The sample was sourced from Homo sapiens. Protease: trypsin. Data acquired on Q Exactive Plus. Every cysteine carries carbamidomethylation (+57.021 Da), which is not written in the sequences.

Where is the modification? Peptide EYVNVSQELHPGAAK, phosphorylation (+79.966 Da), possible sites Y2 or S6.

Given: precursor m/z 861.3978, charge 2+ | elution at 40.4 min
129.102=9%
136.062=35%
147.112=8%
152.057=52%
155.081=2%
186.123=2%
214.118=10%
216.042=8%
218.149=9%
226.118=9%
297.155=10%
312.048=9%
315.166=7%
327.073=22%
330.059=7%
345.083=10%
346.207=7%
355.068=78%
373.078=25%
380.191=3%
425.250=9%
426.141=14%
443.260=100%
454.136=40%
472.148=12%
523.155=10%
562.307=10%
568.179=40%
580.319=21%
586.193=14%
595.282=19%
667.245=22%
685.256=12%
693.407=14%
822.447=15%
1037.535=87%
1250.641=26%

EY(ph)VNVSQELHPGAAK, with Y2 as the site. Fits Y2, not S6: b2 at 373.078, y10 at 1037.535 and y12 at 1250.641.

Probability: 99%
Fragment ions: 147.112 [y1 +K], 218.149 [y2 +A], 346.207 [y4 +GA], 443.260 [y5 +P], 580.319 [y6 +H], 693.407 [y7 +L], 822.447 [y8 +E], 1037.535 [y10 +SQ], 1250.641 [y12 +NV], 373.078 [b2 +EY(ph)], 472.148 [b3 +V], 586.193 [b4 +N], 685.256 [b5 +V], 129.102 [y1-H2O], 355.068 [b2-H2O], 454.136 [b3-H2O], 568.179 [b4-H2O], 667.245 [b5-H2O], 345.083 [a2], 155.081 [PG internal], 186.123 [VN-CO internal], 214.118 [VN internal], 226.118 [PGA internal], 297.155 [PGAA internal], 315.166 [VSQ internal], 380.191 [ELH internal], 216.042 [Imm-Y(ph)]